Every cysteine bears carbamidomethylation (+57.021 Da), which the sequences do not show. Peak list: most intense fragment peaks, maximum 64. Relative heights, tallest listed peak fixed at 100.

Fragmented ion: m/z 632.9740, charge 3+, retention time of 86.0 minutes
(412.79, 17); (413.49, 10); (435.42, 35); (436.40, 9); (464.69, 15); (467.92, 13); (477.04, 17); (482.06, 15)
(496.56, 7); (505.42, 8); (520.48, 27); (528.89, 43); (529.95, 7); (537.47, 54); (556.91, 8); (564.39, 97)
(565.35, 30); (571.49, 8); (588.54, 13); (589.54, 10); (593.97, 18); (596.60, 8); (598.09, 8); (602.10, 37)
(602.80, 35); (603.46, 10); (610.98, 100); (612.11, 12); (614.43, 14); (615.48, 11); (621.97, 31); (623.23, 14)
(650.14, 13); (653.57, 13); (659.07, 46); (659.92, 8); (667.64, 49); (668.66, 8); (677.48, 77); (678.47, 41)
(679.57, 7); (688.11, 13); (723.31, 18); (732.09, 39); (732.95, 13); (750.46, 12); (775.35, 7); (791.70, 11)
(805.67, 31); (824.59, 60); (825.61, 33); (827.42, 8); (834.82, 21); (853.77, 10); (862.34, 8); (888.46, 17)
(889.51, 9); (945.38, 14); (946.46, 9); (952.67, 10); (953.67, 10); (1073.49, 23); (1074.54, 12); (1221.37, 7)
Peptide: NDYHMNLGQFLEFLR - 99%
Modifications: none; Cleavages seen: 9 of 14; Source protein: RWD domain-containing protein 2A (Rwdd2a, Q9D9S3); Organism: Mus musculus; Order taken from the database: N1-D2, Y3-N6, L14-R15
Peak assignments:
435.42,y3 +FLR
564.39,y4 +E
677.48,y5 +L
824.59,y6 +F
412.79,y6 2+
952.67,y7 +Q
477.04,y7 2+
505.42,y8 2+ +G
834.82,y13 2+
556.91,y13 3+
775.35,b6
888.46,b7 +L
945.38,b8 +G
1073.49,b9 +Q
537.47,b9 2+
610.98,b10 2+ +F
667.64,b11 2+ +L
732.09,b12 2+ +E
805.67,b13 2+ +F
436.40,y3 13C
565.35,y4 13C
678.47,y5 13C
825.61,y6 13C
889.51,b7 13C
946.46,b8 13C
1074.54,b9 13C

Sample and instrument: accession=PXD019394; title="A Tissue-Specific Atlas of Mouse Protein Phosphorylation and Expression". Taxonomy: Mus musculus. Conditions of this sample: run type: fraction series; material: brain; extract: whole proteome, in-gel tryptic digest; fraction: 10. Proteins were subjected to digestion with trypsin. The instrument was LTQ Orbitrap, and the fragmentation method was CID. The fragment scans are low resolution (about ±0.5 m/z).